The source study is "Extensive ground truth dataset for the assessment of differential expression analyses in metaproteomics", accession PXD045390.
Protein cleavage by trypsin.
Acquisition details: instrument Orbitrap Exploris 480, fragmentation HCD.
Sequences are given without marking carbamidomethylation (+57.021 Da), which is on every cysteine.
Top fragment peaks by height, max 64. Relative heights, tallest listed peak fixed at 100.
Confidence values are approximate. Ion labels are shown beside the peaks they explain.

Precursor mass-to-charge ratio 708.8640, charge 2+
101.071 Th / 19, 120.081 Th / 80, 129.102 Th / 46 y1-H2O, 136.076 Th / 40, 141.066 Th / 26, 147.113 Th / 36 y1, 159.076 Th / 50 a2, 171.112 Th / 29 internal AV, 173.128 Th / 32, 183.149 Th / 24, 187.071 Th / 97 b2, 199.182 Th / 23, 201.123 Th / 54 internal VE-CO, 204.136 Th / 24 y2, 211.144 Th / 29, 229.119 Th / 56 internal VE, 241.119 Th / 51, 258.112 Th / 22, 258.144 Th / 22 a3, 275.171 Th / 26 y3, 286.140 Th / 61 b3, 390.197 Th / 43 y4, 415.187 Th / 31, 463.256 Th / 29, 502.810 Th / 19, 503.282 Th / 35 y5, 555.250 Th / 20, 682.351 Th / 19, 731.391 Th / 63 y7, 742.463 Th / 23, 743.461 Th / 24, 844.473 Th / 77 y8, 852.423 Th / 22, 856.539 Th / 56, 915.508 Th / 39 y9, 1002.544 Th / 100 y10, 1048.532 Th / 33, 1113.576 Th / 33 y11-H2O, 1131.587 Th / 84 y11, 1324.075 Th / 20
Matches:
  DAVESALDLLDAGK - 99%
Modifications: none
Calculated mass: 1415.7144 Da
Precursor error: -0.7 ppm
Explained intensity: 60%
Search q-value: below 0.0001
Neutral mass: 1415.713 Da
Order not shown by the fragments: D1-A2, D8-L9